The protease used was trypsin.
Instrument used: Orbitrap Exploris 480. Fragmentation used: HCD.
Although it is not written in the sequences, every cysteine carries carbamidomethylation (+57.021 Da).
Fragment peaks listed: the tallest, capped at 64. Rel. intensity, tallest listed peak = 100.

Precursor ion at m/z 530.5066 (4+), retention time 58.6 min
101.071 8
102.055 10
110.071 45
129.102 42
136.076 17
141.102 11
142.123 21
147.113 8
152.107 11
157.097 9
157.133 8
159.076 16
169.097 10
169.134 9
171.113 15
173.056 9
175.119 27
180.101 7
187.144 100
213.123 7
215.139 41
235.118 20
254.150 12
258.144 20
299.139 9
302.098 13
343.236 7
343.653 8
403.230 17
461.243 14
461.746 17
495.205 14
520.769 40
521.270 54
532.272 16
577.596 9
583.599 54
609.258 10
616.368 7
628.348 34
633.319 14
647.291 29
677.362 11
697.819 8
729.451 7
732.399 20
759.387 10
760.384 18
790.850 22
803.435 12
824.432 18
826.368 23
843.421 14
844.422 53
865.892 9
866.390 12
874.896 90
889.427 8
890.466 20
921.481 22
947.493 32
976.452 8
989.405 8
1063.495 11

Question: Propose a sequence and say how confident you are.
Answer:
  LTGVPAGEHGHSSELDELDR (very high)

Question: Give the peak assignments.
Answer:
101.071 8 ?
102.055 10 imm(E)
110.071 45 imm(H)
129.102 42 int GV-CO
136.076 17 ?
141.102 11 int PA-CO
142.123 21 ?
147.113 8 ?
152.107 11 ?
157.097 9 int GV
157.133 8 ?
159.076 16 int TG
169.097 10 int PA
169.134 9 ?
171.113 15 ?
173.056 9 ?
175.119 27 y(1)
180.101 7 ?
187.144 100 a(2)
213.123 7 ?
215.139 41 b(2)
235.118 20 ?
254.150 12 b(3)-H2O
258.144 20 int TGV
299.139 9 ?
302.098 13 ?
343.236 7 ?
343.653 8 ?
403.230 17 y(3)
461.243 14 ?
461.746 17 ?
495.205 14 ?
520.769 40 ?
521.270 54 ?
532.272 16 y(4)
577.596 9 ?
583.599 54 y(16)^3
609.258 10 ?
616.368 7 ?
628.348 34 ?
633.319 14 ?
647.291 29 ?
677.362 11 ?
697.819 8 y(12)^2
729.451 7 ?
732.399 20 ?
759.387 10 ?
760.384 18 y(6)
790.850 22 y(14)^2
803.435 12 ?
824.432 18 ?
826.368 23 y(15)^2
843.421 14 ?
844.422 53 ?
865.892 9 y(16)-H2O^2
866.390 12 y(16)-H2O^2 13C
874.896 90 y(16)^2
889.427 8 y(7)
890.466 20 ?
921.481 22 ?
947.493 32 ?
976.452 8 y(8)
989.405 8 ?
1063.495 11 y(9)

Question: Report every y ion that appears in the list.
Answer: y1, y3, y4, y6, y7, y8, y9, y12, y14, y15 and y16.